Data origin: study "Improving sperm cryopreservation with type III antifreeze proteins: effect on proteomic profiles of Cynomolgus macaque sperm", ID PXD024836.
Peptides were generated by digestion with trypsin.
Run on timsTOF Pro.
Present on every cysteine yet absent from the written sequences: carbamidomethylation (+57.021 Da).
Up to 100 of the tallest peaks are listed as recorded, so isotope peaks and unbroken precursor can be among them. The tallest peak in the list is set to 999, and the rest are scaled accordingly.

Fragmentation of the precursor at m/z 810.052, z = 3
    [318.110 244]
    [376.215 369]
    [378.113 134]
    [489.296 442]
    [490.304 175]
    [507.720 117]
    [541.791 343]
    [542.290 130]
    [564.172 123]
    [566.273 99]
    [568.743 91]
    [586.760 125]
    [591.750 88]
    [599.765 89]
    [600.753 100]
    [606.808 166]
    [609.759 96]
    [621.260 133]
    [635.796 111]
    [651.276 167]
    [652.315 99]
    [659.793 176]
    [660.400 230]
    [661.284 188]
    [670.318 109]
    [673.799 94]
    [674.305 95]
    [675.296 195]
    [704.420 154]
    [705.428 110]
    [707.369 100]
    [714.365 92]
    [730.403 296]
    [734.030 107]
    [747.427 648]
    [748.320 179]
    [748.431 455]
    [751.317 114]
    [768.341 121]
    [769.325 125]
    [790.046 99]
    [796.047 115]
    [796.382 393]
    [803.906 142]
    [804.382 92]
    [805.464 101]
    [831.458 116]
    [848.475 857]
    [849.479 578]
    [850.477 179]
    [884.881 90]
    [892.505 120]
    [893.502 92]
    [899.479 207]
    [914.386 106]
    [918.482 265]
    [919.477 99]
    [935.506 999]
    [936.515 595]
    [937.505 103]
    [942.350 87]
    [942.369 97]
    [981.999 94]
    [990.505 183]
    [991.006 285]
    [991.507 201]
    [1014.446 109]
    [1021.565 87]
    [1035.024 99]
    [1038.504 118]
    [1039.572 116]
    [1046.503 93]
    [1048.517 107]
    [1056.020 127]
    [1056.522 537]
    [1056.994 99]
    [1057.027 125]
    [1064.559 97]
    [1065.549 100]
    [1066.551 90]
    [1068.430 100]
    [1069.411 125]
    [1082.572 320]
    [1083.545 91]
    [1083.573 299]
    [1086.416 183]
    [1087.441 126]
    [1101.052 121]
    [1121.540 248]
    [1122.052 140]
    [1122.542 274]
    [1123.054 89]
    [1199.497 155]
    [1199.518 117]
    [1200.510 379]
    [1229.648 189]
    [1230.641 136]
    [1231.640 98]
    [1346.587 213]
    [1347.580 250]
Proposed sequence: GEMMDLQHGSLFFSTSK(+43.01)ITAGK (confidence 90%)
Calculated mass: 2427.1563 Da
Explained intensity: 59%
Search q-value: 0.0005
Precursor neutral mass: 2427.134 Da
Peak identities: 376.215 (y4) | 489.296 (y5) | 660.400 (y6) | 747.427 (y7) | 848.475 (y8) | 935.506 (y9) | 1082.572 (y10) | 541.791 (y10(2+)) | 1229.648 (y11) | 990.505 (y18(2+)) | 1056.020 (y19(2+)) | 1121.540 (y20(2+)) | 318.110 (b3) | 564.172 (b5) | 942.369 (b8) | 1086.416 (b10) | 1199.518 (b11) | 1346.587 (b12) | 673.799 (b12(2+)) | 884.881 (b16(2+)) | 730.403 (y7-NH3) | 831.458 (y8-NH3) | 918.482 (y9-NH3) | 1064.559 (y10-H2O) | 1065.549 (y10-NH3) | 606.808 (y11-NH3(2+)) | 803.906 (y15-NH3(2+)) | 1068.430 (b10-H2O) | 1069.411 (b10-NH3) | 591.750 (b11-NH3(2+)) | 804.382 (precursor-NH3(3+)) | 378.113 (int. MMD) | 542.290 (y10(2+) 13C) | 674.305 (b12(2+) 13C) | 748.431 (y7 13C) | 849.479 (y8 13C) | 850.477 (y8 13C2) | 936.515 (y9 13C) | 991.006 (y18(2+) 13C) | 991.507 (y18(2+) 13C2) | 1066.551 (y10-NH3 13C) | 1083.573 (y10 13C) | 1230.641 (y11 13C) | 1231.640 (y11 13C2) | 1347.580 (b12 13C)